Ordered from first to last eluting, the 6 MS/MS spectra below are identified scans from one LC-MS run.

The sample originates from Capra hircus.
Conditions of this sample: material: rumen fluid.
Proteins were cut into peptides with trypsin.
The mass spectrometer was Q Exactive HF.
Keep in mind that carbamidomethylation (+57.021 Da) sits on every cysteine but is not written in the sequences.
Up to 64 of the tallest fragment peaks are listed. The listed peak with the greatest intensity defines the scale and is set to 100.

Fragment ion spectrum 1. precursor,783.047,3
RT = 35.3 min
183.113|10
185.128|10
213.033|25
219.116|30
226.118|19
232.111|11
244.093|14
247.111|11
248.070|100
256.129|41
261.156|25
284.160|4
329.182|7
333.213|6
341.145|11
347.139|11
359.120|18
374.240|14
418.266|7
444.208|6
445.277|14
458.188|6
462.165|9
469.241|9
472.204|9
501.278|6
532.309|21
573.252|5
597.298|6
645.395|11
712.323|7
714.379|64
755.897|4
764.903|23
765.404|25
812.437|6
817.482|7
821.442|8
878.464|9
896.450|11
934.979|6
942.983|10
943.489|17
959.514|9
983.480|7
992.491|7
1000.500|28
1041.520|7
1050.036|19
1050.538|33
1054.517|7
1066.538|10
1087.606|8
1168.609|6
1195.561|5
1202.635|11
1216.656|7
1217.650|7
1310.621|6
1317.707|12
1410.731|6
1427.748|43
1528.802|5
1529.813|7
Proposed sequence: SCVDENLTPQDKQDALSALNK with an M+1 precursor (very strong, 99%)
Matched peaks:
183.113|10 "none"
185.128|10 "internal AL"
213.033|25 "none"
219.116|30 "none"
226.118|19 "internal PQ"
232.111|11 "none"
244.093|14 "internal EN"
247.111|11 "none"
248.070|100 "b2+"
256.129|41 "none"
261.156|25 "y2+"
284.160|4 "none"
329.182|7 "internal NLT"
333.213|6 "none"
341.145|11 "internal PQD"
347.139|11 "b3+"
359.120|18 "internal DEN"
374.240|14 "y3+"
418.266|7 "none"
444.208|6 "none"
445.277|14 "y4+"
458.188|6 "internal VDEN"
462.165|9 "b4+"
469.241|9 "internal PQDK"
472.204|9 "internal DENL"
501.278|6 "none"
532.309|21 "y5+"
573.252|5 "none"
597.298|6 "internal PQDKQ"
645.395|11 "y6+"
712.323|7 "internal PQDKQD"
714.379|64 "y13++"
755.897|4 "y14-H2O++"
764.903|23 "y14++"
765.404|25 "y14++ isotope"
812.437|6 "y15-H2O++"
817.482|7 "none"
821.442|8 "y15++"
878.464|9 "y16++"
896.450|11 "none"
934.979|6 "none"
942.983|10 "y17++"
943.489|17 "y17++ isotope"
959.514|9 "y9+"
983.480|7 "none"
992.491|7 "none"
1000.500|28 "y18++"
1041.520|7 "y19-NH3++"
1050.036|19 "y19++"
1050.538|33 "y19++ isotope"
1054.517|7 "none"
1066.538|10 "none"
1087.606|8 "y10+"
1168.609|6 "none"
1195.561|5 "none"
1202.635|11 "y11+"
1216.656|7 "none"
1217.650|7 "none"
1310.621|6 "none"
1317.707|12 "none"
1410.731|6 "y13-NH3+"
1427.748|43 "y13+"
1528.802|5 "y14+"
1529.813|7 "y14+ isotope"

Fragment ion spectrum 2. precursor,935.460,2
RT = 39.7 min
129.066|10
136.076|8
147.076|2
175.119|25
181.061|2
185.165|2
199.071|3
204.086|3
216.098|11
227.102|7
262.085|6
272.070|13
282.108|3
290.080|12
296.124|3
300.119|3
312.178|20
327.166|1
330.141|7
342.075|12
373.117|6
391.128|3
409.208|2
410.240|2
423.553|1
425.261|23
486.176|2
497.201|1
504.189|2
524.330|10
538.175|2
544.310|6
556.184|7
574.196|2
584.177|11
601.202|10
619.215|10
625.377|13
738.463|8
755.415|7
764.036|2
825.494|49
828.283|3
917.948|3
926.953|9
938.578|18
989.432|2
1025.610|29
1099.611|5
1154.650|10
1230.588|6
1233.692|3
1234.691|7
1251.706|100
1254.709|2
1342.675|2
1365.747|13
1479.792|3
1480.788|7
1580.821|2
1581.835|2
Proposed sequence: ECTNNPESISLTVLHR (very strong, 99%)
Matched peaks:
129.066|10 "none"
136.076|8 "none"
147.076|2 "none"
175.119|25 "y1+"
181.061|2 "none"
185.165|2 "none"
199.071|3 "none"
204.086|3 "none"
216.098|11 "internal TN"
227.102|7 "internal PE"
262.085|6 "a2+"
272.070|13 "b2-H2O+"
282.108|3 "none"
290.080|12 "b2+"
296.124|3 "none"
300.119|3 "none"
312.178|20 "y2+"
327.166|1 "none"
330.141|7 "internal TNN"
342.075|12 "none"
373.117|6 "b3-H2O+"
391.128|3 "b3+"
409.208|2 "none"
410.240|2 "none"
423.553|1 "none"
425.261|23 "y3+"
486.176|2 "none"
497.201|1 "none"
504.189|2 "none"
524.330|10 "y4+"
538.175|2 "none"
544.310|6 "none"
556.184|7 "none"
574.196|2 "none"
584.177|11 "none"
601.202|10 "b5-H2O+"
619.215|10 "b5+"
625.377|13 "y5+"
738.463|8 "y6+"
755.415|7 "none"
764.036|2 "none"
825.494|49 "y7+"
828.283|3 "b7-NH3+"
917.948|3 "none"
926.953|9 "parent-NH3++"
938.578|18 "y8+"
989.432|2 "none"
1025.610|29 "y9+"
1099.611|5 "none"
1154.650|10 "y10+"
1230.588|6 "none"
1233.692|3 "y11-H2O+"
1234.691|7 "none"
1251.706|100 "y11+"
1254.709|2 "none"
1342.675|2 "none"
1365.747|13 "y12+"
1479.792|3 "y13+"
1480.788|7 "none"
1580.821|2 "none"
1581.835|2 "none"

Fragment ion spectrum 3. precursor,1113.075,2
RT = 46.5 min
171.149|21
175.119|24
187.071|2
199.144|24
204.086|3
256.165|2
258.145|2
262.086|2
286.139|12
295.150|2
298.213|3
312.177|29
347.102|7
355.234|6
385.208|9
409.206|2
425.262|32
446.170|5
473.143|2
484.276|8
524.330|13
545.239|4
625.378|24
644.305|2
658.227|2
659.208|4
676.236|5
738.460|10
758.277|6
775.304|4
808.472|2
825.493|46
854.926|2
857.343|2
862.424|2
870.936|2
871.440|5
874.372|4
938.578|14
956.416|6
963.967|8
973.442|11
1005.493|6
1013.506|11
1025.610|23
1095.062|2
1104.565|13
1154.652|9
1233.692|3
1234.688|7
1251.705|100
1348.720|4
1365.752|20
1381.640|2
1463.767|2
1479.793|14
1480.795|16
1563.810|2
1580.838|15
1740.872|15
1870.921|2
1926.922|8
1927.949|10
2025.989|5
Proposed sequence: VVVGECTNNPESISLTVLHR with an M+1 precursor (very strong, 99%)
Matched peaks:
171.149|21 "a2+"
175.119|24 "y1+"
187.071|2 "internal GE"
199.144|24 "b2+"
204.086|3 "none"
256.165|2 "internal VVG"
258.145|2 "none"
262.086|2 "internal CT"
286.139|12 "internal VGE"
295.150|2 "y2-NH3+"
298.213|3 "b3+"
312.177|29 "y2+"
347.102|7 "internal GEC"
355.234|6 "b4+"
385.208|9 "internal VVGE"
409.206|2 "none"
425.262|32 "y3+"
446.170|5 "internal VGEC"
473.143|2 "none"
484.276|8 "b5+"
524.330|13 "y4+"
545.239|4 "none"
625.378|24 "y5+"
644.305|2 "b6+"
658.227|2 "none"
659.208|4 "none"
676.236|5 "none"
738.460|10 "y6+"
758.277|6 "none"
775.304|4 "none"
808.472|2 "y7-NH3+"
825.493|46 "y7+"
854.926|2 "none"
857.343|2 "none"
862.424|2 "y15-NH3++"
870.936|2 "y15++"
871.440|5 "y15++ isotope"
874.372|4 "none"
938.578|14 "y8+"
956.416|6 "b9-NH3+"
963.967|8 "y17++"
973.442|11 "b9+"
1005.493|6 "none"
1013.506|11 "y18++"
1025.610|23 "y9+"
1095.062|2 "none"
1104.565|13 "none"
1154.652|9 "y10+"
1233.692|3 "y11-H2O+"
1234.688|7 "y11-NH3+"
1251.705|100 "y11+"
1348.720|4 "y12-NH3+"
1365.752|20 "y12+"
1381.640|2 "b13-H2O+"
1463.767|2 "none"
1479.793|14 "y13+"
1480.795|16 "y13+ isotope"
1563.810|2 "y14-NH3+"
1580.838|15 "y14+"
1740.872|15 "y15+"
1870.921|2 "none"
1926.922|8 "y17+"
1927.949|10 "none"
2025.989|5 "y18+"

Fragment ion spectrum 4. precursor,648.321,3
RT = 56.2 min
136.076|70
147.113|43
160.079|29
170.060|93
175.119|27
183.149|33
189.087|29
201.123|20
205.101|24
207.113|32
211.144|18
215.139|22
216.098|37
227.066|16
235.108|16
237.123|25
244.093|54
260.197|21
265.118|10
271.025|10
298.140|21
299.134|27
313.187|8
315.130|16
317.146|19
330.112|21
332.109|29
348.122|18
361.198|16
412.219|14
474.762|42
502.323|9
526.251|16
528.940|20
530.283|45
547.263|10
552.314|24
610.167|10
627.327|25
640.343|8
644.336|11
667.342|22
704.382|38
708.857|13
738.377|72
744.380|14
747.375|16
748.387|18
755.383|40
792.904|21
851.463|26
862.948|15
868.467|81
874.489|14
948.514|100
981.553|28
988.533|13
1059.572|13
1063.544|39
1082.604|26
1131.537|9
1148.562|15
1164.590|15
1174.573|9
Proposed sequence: QETPAEIDPSKVTGEWR (strong, 90%)
Matched peaks:
136.076|70 "none"
147.113|43 "none"
160.079|29 "none"
170.060|93 "none"
175.119|27 "y1+"
183.149|33 "none"
189.087|29 "none"
201.123|20 "none"
205.101|24 "none"
207.113|32 "none"
211.144|18 "none"
215.139|22 "none"
216.098|37 "none"
227.066|16 "none"
235.108|16 "none"
237.123|25 "none"
244.093|54 "none"
260.197|21 "none"
265.118|10 "none"
271.025|10 "none"
298.140|21 "none"
299.134|27 "none"
313.187|8 "none"
315.130|16 "none"
317.146|19 "none"
330.112|21 "none"
332.109|29 "none"
348.122|18 "none"
361.198|16 "y2+"
412.219|14 "none"
474.762|42 "none"
502.323|9 "none"
526.251|16 "none"
528.940|20 "y14+++"
530.283|45 "y9++"
547.263|10 "y4+"
552.314|24 "none"
610.167|10 "none"
627.327|25 "none"
640.343|8 "none"
644.336|11 "y11++"
667.342|22 "none"
704.382|38 "none"
708.857|13 "y12++"
738.377|72 "none"
744.380|14 "y13++"
747.375|16 "y6+"
748.387|18 "none"
755.383|40 "none"
792.904|21 "y14++"
851.463|26 "none"
862.948|15 "none"
868.467|81 "none"
874.489|14 "none"
948.514|100 "none"
981.553|28 "none"
988.533|13 "none"
1059.572|13 "y9+"
1063.544|39 "none"
1082.604|26 "none"
1131.537|9 "none"
1148.562|15 "none"
1164.590|15 "none"
1174.573|9 "y10+"

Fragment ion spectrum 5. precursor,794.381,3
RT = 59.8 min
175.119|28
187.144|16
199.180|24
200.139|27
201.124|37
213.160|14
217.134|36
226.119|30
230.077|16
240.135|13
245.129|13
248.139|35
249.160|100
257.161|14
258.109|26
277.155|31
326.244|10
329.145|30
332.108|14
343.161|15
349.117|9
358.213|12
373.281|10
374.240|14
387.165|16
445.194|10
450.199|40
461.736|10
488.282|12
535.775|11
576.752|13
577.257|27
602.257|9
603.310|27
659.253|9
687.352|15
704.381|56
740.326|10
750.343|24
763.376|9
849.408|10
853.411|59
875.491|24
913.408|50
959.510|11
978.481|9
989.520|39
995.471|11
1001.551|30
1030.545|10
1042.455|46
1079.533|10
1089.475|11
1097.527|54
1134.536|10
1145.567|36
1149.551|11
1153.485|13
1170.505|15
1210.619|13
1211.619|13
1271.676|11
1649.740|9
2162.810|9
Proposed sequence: LYGEKDFPFLQEYM[Oxidation]DNVQK with an M+1 precursor (very strong, 99%)
Matched peaks:
175.119|28 "none"
187.144|16 "none"
199.180|24 "none"
200.139|27 "none"
201.124|37 "none"
213.160|14 "none"
217.134|36 "none"
226.119|30 "none"
230.077|16 "none"
240.135|13 "none"
245.129|13 "none"
248.139|35 "none"
249.160|100 "a2+"
257.161|14 "y2-H2O+"
258.109|26 "none"
277.155|31 "b2+"
326.244|10 "none"
329.145|30 "internal DNV"
332.108|14 "none"
343.161|15 "none"
349.117|9 "none"
358.213|12 "internal PFL"
373.281|10 "none"
374.240|14 "y3+"
387.165|16 "none"
445.194|10 "none"
450.199|40 "none"
461.736|10 "none"
488.282|12 "y4+"
535.775|11 "none"
576.752|13 "y9-H2O++"
577.257|27 "y9-H2O++ isotope"
602.257|9 "none"
603.310|27 "y5+"
659.253|9 "none"
687.352|15 "none"
704.381|56 "none"
740.326|10 "none"
750.343|24 "y6+"
763.376|9 "none"
849.408|10 "y7-CH4SO+"
853.411|59 "b7+"
875.491|24 "none"
913.408|50 "y7+"
959.510|11 "none"
978.481|9 "none"
989.520|39 "none"
995.471|11 "none"
1001.551|30 "none"
1030.545|10 "none"
1042.455|46 "y8+"
1079.533|10 "b9-H2O+"
1089.475|11 "none"
1097.527|54 "b9+"
1134.536|10 "none"
1145.567|36 "none"
1149.551|11 "none"
1153.485|13 "y9-NH3+"
1170.505|15 "y9+"
1210.619|13 "b10+"
1211.619|13 "b10+ isotope"
1271.676|11 "none"
1649.740|9 "none"
2162.810|9 "none"

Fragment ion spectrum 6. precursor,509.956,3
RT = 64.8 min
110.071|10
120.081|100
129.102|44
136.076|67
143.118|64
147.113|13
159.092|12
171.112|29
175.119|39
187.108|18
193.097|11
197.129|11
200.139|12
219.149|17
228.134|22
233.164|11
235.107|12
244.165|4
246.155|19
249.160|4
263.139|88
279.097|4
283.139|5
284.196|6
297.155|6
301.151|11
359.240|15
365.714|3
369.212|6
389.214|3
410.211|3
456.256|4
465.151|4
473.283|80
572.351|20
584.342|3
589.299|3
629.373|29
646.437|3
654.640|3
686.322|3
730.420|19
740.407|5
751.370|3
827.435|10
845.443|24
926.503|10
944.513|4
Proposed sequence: GLLNSVVDTGVNLAR (very strong, 99%)
Matched peaks:
110.071|10 "none"
120.081|100 "none"
129.102|44 "none"
136.076|67 "none"
143.118|64 "a2+"
147.113|13 "none"
159.092|12 "none"
171.112|29 "b2+"
175.119|39 "y1+"
187.108|18 "internal SV"
193.097|11 "none"
197.129|11 "none"
200.139|12 "internal LN-CO"
219.149|17 "none"
228.134|22 "internal LN"
233.164|11 "none"
235.107|12 "none"
244.165|4 "none"
246.155|19 "y2+"
249.160|4 "none"
263.139|88 "none"
279.097|4 "none"
283.139|5 "internal NSV-H2O"
284.196|6 "b3+"
297.155|6 "none"
301.151|11 "internal NSV"
359.240|15 "y3+"
365.714|3 "y7++"
369.212|6 "none"
389.214|3 "none"
410.211|3 "none"
456.256|4 "y4-NH3+"
465.151|4 "none"
473.283|80 "y4+"
572.351|20 "y5+"
584.342|3 "b6+"
589.299|3 "none"
629.373|29 "y6+"
646.437|3 "none"
654.640|3 "none"
686.322|3 "none"
730.420|19 "y7+"
740.407|5 "none"
751.370|3 "none"
827.435|10 "y8-H2O+"
845.443|24 "y8+"
926.503|10 "y9-H2O+"
944.513|4 "y9+"